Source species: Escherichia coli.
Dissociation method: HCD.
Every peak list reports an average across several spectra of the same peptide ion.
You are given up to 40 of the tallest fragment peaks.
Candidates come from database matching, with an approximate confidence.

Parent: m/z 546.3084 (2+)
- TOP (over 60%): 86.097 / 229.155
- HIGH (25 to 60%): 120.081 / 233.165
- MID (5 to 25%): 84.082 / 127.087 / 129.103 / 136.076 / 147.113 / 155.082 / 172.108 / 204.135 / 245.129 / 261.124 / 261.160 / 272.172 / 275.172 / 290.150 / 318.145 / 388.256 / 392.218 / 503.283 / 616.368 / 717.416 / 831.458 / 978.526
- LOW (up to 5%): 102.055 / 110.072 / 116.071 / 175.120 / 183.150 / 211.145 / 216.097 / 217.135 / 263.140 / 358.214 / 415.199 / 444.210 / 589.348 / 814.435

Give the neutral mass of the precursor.
Computed: 1090.602 Da. Method: (m/z − 1.00728) × 2.

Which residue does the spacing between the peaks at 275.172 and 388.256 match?
A residue mass of 113.084, that of leucine or isoleucine (L/I), matches the observed gap of 113.084.

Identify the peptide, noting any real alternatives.
IFNTIDLAGK 0.99

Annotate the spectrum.
147.11	y1
204.14	y2
275.17	y3
388.26	y4
503.28	y5
616.37	y6
717.42	y7
831.46	y8
978.53	y9
261.16	b2
129.10	y1-H2O
814.44	y8-NH3
233.17	a2
216.10	int NT
444.21	int NTID
84.08	imm(K-NH3)
86.10	imm(L/I)
120.08	imm(F)

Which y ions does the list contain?
y1, y2, y3, y4, y5, y6, y7, y8 and y9.